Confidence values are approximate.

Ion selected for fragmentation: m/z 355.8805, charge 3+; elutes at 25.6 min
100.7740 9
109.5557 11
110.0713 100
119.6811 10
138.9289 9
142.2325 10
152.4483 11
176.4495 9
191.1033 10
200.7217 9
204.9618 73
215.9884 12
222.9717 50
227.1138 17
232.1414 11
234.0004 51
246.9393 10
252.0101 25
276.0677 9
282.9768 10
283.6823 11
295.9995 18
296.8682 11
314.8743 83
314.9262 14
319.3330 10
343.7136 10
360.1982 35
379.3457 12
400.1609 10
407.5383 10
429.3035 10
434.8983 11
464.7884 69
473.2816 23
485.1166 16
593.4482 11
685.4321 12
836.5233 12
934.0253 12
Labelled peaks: 110.0713 -> imm(H), 191.1033 -> b3++, 232.1414 -> y2, 360.1982 -> y3, 464.7884 -> y8++, 473.2816 -> y4, 685.4321 -> y6
Peptide: HSRVILQGR
How sure: 0.99
Chemical formula: C45H80N18O12
Theoretical neutral mass: 1064.6203 Da
Precursor error: -0.6 ppm
Share of listed intensity explained: 30%
Bonds covered: 5 of 8
Source protein: Tyrosine-protein phosphatase non-receptor type 6 (PTPN6, P29350)
Residues: 284-292
Neutral mass: 1064.620 Da
Stretches of unproven order: S2-R3, V4-I5, G8-R9

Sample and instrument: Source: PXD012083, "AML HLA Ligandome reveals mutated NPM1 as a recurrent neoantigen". The sample is from Homo sapiens. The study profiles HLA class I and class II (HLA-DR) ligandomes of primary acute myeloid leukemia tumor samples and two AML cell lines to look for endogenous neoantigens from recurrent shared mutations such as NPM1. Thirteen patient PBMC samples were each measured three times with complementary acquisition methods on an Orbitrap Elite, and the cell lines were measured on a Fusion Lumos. Enzyme: none (no digestion step). Fragmentation was done with HCD.